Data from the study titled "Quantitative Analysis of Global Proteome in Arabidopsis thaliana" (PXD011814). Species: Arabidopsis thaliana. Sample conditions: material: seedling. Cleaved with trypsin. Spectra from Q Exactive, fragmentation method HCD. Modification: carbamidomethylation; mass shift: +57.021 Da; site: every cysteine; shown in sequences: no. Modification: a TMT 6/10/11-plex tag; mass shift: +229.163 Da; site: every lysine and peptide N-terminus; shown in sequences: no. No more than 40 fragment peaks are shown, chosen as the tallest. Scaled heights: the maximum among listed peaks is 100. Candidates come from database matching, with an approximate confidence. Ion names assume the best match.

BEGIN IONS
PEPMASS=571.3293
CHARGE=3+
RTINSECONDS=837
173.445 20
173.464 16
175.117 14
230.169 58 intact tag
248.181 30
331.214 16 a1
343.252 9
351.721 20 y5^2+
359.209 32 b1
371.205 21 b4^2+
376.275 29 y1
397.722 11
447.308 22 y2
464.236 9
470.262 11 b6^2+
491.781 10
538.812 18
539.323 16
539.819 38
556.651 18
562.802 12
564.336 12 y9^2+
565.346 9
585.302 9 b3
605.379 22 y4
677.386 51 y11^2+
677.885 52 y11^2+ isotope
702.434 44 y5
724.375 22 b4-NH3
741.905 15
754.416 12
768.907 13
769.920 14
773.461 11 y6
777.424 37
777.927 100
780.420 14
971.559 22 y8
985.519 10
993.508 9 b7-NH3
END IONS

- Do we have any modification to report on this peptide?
  None to report.

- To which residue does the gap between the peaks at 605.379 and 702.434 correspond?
  The gap comes to 97.055. The residue that fits is proline (P), residue mass 97.053.

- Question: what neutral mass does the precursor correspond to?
  The m/z less the proton mass (1.00728), all multiplied by 3, is 1710.966 Da.

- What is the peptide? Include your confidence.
  1. EPERPTAPSAAK [0.99]

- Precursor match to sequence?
  -0.6 ppm, based on a calculated m/z of 571.3296.